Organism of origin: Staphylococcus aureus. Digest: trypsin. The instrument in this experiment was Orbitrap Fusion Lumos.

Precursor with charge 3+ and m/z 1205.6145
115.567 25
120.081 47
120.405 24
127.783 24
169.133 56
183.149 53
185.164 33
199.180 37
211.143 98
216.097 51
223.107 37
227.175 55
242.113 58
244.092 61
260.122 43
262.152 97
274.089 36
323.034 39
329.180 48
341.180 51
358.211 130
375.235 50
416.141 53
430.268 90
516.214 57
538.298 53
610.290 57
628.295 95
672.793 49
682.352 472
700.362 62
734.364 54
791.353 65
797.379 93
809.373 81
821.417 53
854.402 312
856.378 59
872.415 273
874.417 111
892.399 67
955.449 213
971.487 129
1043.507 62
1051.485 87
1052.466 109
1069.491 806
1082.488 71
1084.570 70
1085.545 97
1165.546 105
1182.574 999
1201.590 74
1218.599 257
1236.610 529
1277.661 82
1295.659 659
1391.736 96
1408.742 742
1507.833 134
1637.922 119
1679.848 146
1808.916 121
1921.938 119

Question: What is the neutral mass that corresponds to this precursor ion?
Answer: 3613.822 Da, obtained as 3 × (m/z − 1.00728).

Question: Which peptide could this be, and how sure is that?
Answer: SATVETGYTLNVPLFVNEGDVLIINTGDGSYISR [0.99]

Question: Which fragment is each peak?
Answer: 120.081 = immonium F; 183.149 = int(PL-CO); 199.180 = int(LI-CO); 211.143 = int(PL); 216.097 = int(NT); 227.175 = int(LI); 242.113 = b3-H2O; 244.092 = int(NE); 260.122 = b3; 262.152 = y2; 329.180 = int(TLN); 341.180 = b4-H2O; 358.211 = y3-NH3; 375.235 = y3; 416.141 = int(NEGD); 538.298 = y4; 628.295 = b7-H2O; 682.352 = y6; 700.362 = int(PLFVNE); 791.353 = b8-H2O; 797.379 = y7; 809.373 = b8; 854.402 = y8; 892.399 = b9-H2O; 955.449 = y9; 1051.485 = y10-H2O; 1052.466 = y10-NH3; 1069.491 = y10; 1165.546 = y11-NH3; 1182.574 = y11; 1218.599 = b12-H2O; 1236.610 = b12; 1295.659 = y12; 1408.742 = y13; 1679.848 = y16; 1808.916 = y17

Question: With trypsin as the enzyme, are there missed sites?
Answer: No, none.

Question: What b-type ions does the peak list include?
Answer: b3, b8 and b12.

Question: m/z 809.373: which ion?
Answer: m/z 809.373 is identified as b8, representing the first 8 residues (SATVETGY), charge 1+.